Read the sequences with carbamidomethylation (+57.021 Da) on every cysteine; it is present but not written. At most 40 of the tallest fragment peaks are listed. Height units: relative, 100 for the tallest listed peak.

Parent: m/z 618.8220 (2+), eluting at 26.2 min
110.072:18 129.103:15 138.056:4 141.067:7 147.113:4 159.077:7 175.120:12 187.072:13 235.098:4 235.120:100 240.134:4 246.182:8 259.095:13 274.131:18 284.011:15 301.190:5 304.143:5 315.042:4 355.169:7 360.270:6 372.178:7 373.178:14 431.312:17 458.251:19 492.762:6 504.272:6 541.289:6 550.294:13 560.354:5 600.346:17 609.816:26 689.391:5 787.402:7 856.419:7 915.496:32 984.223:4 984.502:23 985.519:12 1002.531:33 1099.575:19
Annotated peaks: y1 147.113 | y3 431.312 | y4 560.354 | y5 689.391 | y7 915.496 | y7++ 458.251 | y8 1002.531 | y9 1099.575 | y9++ 550.294 | b2 235.120 | y1-H2O 129.103 | y8-H2O++ 492.762 | y9-H2O++ 541.289 | b3-H2O 304.143 | p-H2O++ 609.816 | EE internal 259.095 | imm(H) 110.072
Top candidate: HPSPEEEKRK (confidence 0.99)
Formula: C52H85N17O18; Bond coverage: 7 of 9; Protein: Small ribosomal subunit protein eS27 (RPS27, P42677); Location: 9-18; Residues whose order the peaks leave open: P4-E5, K8-R9

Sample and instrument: In terms of species, the sample is from Homo sapiens. Fragmentation was done with HCD.